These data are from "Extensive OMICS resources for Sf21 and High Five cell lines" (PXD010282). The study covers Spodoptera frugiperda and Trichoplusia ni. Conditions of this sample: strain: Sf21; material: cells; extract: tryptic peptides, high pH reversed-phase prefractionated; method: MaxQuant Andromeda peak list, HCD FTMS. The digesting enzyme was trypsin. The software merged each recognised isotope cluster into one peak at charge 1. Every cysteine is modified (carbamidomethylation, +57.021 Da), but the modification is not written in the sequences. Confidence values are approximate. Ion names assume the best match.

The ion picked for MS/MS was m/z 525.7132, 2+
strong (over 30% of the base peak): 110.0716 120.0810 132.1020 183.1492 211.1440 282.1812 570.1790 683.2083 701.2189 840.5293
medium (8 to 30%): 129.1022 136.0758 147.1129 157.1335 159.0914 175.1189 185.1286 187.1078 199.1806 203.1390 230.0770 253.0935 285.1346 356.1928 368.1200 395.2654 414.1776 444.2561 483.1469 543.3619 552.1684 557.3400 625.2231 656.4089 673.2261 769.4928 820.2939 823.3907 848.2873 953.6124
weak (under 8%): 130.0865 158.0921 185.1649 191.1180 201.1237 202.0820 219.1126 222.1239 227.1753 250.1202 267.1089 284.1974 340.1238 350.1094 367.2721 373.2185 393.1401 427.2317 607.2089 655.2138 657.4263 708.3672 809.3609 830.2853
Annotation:
132.1020 y1+ +L
203.1390 y2+ +A
368.1200 b3+ +DDH
483.1469 b4+ +D
570.1790 b5+ +S
701.2189 b6+ +M
848.2873 b7+ +F
185.1286 y2-H2O+
350.1094 b3-H2O+
552.1684 b5-H2O+
683.2083 b6-H2O+
340.1238 a3+
673.2261 a6+
820.2939 a7+
110.0716 imm. H
120.0810 imm. F
ID: DDHDSMFAL (99%)
Modified residues: none
Calculated mass: 1049.4124 Da
Mass error: -0.5 ppm
Explained intensity: 42%
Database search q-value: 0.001
Order not shown by the fragments: D1-H3